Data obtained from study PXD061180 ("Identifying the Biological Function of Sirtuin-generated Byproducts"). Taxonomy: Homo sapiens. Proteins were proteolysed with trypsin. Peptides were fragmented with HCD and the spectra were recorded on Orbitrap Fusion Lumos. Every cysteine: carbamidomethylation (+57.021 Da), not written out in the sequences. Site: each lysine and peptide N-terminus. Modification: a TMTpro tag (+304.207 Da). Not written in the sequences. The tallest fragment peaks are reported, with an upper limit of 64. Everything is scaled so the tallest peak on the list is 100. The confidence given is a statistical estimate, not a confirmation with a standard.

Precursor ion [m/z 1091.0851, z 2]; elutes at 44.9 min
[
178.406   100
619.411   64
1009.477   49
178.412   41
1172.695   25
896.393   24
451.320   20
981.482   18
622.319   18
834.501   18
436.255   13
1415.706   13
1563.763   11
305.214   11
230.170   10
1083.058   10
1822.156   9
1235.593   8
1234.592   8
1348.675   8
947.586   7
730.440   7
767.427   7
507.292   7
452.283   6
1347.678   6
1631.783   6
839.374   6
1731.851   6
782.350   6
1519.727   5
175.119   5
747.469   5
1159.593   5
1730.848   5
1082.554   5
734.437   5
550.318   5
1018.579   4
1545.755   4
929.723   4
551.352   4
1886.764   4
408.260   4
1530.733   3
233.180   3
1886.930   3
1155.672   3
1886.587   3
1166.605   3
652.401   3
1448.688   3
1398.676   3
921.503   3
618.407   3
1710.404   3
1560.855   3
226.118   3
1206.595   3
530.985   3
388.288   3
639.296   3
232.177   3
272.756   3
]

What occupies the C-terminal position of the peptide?
K, lysine.

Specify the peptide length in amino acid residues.
15 residues long.

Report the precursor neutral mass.
The m/z less the proton mass (1.00728), all multiplied by 2, is 2180.156 Da.

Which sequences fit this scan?
MADCGGLPQISQPAK
Chance of being right: 0.99

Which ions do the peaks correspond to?
y1 at 451.320, y3 at 619.411, y4 at 747.469, y5 at 834.501, y6 at 947.586, y8 at 1172.695, b1 at 436.255, b2 at 507.292, b3 at 622.319, b4 at 782.350, b5 at 839.374, b6 at 896.393, b7 at 1009.477, b9 at 1234.592, b10 at 1347.678, b14 at 1730.848, y4-17 at 730.440, y8-17 at 1155.672, a1 at 408.260, a7 at 981.482, a9 at 1206.595, int. PQ at 226.118, whole tag at 305.214, b9 13C at 1235.593, b10 13C at 1348.675, b14 13C at 1731.851

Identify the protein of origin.
Protein NDRG1 (NDRG1, Q92597), residues 286 to 300.

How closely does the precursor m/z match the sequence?
With a calculated m/z of 1091.0862, the error comes to -1.0 ppm.

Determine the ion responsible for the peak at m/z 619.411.
It is y3 at m/z 619.411: the last 3 residues (PAK), charge 1+.

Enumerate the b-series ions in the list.
b1, b2, b3, b4, b5, b6, b7, b9, b10 and b14.